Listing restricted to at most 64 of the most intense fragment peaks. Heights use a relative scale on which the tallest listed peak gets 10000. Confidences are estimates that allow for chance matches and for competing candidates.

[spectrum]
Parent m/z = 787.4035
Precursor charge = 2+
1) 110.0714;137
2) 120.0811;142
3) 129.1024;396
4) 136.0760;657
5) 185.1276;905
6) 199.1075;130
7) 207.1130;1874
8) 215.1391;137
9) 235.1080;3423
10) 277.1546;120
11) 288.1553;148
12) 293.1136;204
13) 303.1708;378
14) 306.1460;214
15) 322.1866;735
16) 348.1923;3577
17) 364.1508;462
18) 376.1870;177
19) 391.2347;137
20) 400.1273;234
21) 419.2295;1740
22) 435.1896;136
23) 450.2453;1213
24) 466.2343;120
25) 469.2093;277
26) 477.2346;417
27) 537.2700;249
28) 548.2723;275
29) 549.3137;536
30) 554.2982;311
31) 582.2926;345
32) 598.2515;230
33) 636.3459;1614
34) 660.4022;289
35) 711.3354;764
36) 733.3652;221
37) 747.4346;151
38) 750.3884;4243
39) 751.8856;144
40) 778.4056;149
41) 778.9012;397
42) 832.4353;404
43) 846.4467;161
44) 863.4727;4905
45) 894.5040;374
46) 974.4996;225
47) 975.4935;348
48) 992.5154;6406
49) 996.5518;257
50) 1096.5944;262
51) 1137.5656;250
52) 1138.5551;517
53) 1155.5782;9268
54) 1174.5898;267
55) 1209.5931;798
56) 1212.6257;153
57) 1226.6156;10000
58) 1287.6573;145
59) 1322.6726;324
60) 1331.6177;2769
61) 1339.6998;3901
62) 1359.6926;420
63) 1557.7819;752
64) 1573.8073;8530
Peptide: AYIAYELNSVQHR[Label:13C(6)15N(4)]
Confidence: almost certain
Next best: n/a
Modifications: a heavy SILAC label on R13; Elemental formula: C64[13C]6H106N16[15N]4O21; Mass error: +0.0 ppm; Matched intensity: 88%; Bond coverage: 12 of 12; Taxon: Homo sapiens; Measured neutral mass: 1572.792 Da
Interpreted peaks: imm. H 110.0714 | imm. Y 136.0760 | y1 185.1276 | a2 207.1130 | b2 235.1080 | int. YI 277.1546 | int. YE 293.1136 | y2 322.1866 | b3 348.1923 | int. AYE 364.1508 | a4 391.2347 | b4 419.2295 | y3 450.2453 | int. IAYE 477.2346 | y4 549.3137 | a5 554.2982 | b5 582.2926 | y5 636.3459 | b6 711.3354 | y6-NH3 733.3652 | y6 750.3884 | y12(2+) 751.8856 | precursor-H2O(2+) 778.4056 | y7-NH3 846.4467 | y7 863.4727 | y8-H2O 974.4996 | y8-NH3 975.4935 | y8 992.5154 | y9-H2O 1137.5656 | y9-NH3 1138.5551 | y9 1155.5782 | y10-NH3 1209.5931 | y10 1226.6156 | y11-NH3 1322.6726 | y11 1339.6998 | precursor 1573.8073

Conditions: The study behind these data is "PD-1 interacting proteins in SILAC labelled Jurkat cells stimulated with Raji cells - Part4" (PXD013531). Organism: Homo sapiens. Sample details: strain: Jurkat T cells with heavy-labelled Raji B cells; material: PD-1-OST affinity-purified complexes from cell lysate; extract: Strep-Tactin affinity purification. Digestion protease: trypsin. MS/MS acquired on Orbitrap Fusion Lumos. Multiply charged fragments may be listed at their singly charged m/z, since the data were charge-deconvoluted.